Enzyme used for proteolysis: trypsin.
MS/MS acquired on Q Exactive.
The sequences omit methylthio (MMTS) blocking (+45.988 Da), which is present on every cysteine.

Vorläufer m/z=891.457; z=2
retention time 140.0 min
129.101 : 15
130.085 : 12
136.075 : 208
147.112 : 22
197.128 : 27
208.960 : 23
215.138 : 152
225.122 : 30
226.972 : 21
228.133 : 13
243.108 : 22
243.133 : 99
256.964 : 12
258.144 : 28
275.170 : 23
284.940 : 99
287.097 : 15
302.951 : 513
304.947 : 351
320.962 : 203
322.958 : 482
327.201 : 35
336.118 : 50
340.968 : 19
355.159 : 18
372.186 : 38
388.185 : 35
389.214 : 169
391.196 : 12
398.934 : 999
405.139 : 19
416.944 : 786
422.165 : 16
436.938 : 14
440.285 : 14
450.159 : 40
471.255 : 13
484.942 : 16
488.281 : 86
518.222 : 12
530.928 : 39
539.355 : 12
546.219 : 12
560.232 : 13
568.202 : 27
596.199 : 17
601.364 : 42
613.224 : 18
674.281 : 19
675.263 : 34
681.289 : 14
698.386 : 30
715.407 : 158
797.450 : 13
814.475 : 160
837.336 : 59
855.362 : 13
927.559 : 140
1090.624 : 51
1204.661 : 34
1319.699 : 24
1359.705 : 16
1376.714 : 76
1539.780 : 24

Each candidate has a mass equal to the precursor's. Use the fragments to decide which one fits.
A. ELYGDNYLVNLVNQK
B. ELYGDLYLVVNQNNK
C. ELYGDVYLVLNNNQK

Final answer: A, ELYGDNYLVNLVNQK. Matches among the b and y ions: 14 for A, 6 for B and 8 for C.

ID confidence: firm
Peak assignments: 129.101 [y1-18]; 130.085 [y1-17]; 136.075 [immonium Y]; 147.112 [y1]; 215.138 [a2]; 225.122 [b2-18]; 243.133 [b2]; 258.144 [y2-17]; 275.170 [y2]; 287.097 [int. GDN]; 327.201 [int. LVN]; 336.118 [int. YGD]; 372.186 [y3-17]; 388.185 [b3-18]; 389.214 [y3]; 391.196 [int. NYL]; 440.285 [int. LVNL]; 450.159 [int. YGDN]; 471.255 [y4-17]; 488.281 [y4]; 560.232 [b5-18]; 601.364 [y5]; 674.281 [b6-18]; 675.263 [b6-17]; 698.386 [y6-17]; 715.407 [y6]; 797.450 [y7-17]; 814.475 [y7]; 837.336 [b7-18]; 927.559 [y8]; 1090.624 [y9]; 1204.661 [y10]; 1319.699 [y11]; 1376.714 [y12]; 1539.780 [y13]